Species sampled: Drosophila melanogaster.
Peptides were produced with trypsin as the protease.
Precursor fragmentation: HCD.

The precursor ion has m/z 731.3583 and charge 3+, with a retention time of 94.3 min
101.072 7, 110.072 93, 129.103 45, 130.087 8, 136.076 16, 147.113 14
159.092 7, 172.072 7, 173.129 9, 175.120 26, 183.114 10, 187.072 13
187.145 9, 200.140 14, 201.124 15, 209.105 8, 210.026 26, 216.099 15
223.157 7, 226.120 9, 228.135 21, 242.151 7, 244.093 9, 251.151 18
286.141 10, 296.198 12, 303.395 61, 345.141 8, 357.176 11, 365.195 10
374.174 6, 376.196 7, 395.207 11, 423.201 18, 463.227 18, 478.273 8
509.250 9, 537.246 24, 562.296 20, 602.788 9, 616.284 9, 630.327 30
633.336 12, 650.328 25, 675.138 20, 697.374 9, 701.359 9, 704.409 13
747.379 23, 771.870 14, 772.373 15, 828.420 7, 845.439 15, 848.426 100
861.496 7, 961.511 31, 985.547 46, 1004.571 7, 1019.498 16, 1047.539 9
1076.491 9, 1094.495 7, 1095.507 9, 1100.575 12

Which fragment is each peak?
175.12 = y1+ +R | 376.20 = y4+ +GSG | 463.23 = y5+ +S | 562.30 = y6+ +V | 633.34 = y7+ +A | 848.43 = y9+ +TN | 961.51 = y10+ +I | 771.87 = y15++ | 828.42 = y16++ +L | 286.14 = b3+ +GDI | 423.20 = b4+ +H | 537.25 = b5+ +N | 650.33 = b6+ +L | 747.38 = b7+ +P | 1094.50 = b10+ +EMS | 616.28 = b11++ +H | 1076.49 = b10-H2O+ | 395.21 = a4+ | 509.25 = a5+ | 200.14 = internal NL-CO | 216.10 = internal TN | 223.16 = internal IH-CO | 228.14 = internal NL | 251.15 = internal IH | 365.20 = internal IHN | 110.07 = Imm-H | 772.37 = y15++ M+1 | 1095.51 = b10+ M+1

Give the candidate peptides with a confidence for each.
GDIHNLPEMSHITNAVSGSGR
How sure: 99%